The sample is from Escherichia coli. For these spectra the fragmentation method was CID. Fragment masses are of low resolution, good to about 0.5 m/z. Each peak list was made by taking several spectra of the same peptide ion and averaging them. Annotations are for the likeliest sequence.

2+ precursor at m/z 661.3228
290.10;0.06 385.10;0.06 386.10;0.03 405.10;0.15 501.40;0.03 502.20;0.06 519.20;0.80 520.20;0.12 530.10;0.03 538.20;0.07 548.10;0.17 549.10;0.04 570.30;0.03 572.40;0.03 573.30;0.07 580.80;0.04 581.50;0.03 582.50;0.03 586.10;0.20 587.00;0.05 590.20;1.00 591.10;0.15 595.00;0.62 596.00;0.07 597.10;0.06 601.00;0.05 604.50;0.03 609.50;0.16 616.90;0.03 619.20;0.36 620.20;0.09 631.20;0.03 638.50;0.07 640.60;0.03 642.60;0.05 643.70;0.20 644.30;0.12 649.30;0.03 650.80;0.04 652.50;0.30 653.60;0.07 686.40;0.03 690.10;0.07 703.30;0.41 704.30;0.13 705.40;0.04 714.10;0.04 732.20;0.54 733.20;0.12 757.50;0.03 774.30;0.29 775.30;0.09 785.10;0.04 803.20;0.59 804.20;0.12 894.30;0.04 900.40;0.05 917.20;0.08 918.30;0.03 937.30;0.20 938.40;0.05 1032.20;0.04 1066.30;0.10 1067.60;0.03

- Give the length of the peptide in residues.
  12 amino acid residues.

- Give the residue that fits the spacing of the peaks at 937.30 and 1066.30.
  Gap of 129.00 observed, consistent with residue mass 129.04 for glutamate (E).

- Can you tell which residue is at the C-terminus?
  Residue: aspartate (D).

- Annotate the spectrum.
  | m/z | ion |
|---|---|
| 290.10 | y(2) |
| 385.10 | b(4) |
| 405.10 | y(3) |
| 519.20 | y(4) |
| 530.10 | b(5)-H2O |
| 548.10 | b(5) |
| 549.10 | b(5) iso1 |
| 590.20 | y(5) |
| 591.10 | y(5) iso1 |
| 595.00 | b(11)++ |
| 619.20 | b(6) |
| 620.20 | b(6) iso1 |
| 652.50 | p-H2O++ |
| 703.30 | y(6) |
| 704.30 | y(6) iso1 |
| 732.20 | b(7) |
| 733.20 | b(7) iso1 |
| 774.30 | y(7) |
| 775.30 | y(7) iso1 |
| 803.20 | b(8) |
| 804.20 | b(8) iso1 |
| 900.40 | b(9)-NH3 |
| 937.30 | y(8) |
| 938.40 | y(8) iso1 |
| 1066.30 | y(9) |

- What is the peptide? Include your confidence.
  AAIEYAIANDRD
Estimated confidence: secure

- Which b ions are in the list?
  b4, b5, b6, b7, b8 and b11.